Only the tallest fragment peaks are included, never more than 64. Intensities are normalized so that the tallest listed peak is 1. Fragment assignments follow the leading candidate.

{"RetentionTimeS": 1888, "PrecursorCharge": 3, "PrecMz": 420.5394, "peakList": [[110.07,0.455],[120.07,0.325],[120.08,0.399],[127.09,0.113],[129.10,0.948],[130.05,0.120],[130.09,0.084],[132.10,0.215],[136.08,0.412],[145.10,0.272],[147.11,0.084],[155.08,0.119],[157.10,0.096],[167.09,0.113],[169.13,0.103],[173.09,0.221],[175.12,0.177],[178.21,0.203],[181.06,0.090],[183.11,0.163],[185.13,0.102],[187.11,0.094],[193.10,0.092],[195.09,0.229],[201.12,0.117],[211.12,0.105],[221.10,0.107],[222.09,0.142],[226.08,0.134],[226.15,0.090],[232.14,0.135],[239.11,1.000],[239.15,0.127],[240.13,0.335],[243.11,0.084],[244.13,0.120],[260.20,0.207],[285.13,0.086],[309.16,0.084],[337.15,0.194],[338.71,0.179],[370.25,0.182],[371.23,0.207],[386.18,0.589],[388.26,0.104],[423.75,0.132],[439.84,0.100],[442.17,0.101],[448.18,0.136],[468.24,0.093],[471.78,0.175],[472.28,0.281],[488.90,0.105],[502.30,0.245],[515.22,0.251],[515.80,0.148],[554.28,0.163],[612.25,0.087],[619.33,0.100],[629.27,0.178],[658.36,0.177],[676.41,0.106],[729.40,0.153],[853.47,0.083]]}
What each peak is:
132.10  y1+ +L
260.20  y2+ +K
388.26  y3+ +Q
502.30  y4+ +N
239.11  b2+ +TH
386.18  b3+ +F
515.22  b4+ +E
629.27  b5+ +N
370.25  y3-H2O+
371.23  y3-NH3+
221.10  b2-H2O+
612.25  b5-NH3+
211.12  a2+
110.07  immonium H
120.08  immonium F
Possible sequences:
#1 THFENENQKL, 99%
Chemical formula: C54H82N16O19; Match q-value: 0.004; Source protein: Melanoma inhibitory activity protein 2 (MIA2, Q96PC5); Measured neutral mass: 1258.596 Da

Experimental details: Source organism: Homo sapiens. Take into account that no protease digestion was applied to these peptides. Acquisition details: instrument Orbitrap Fusion Lumos, fragmentation HCD.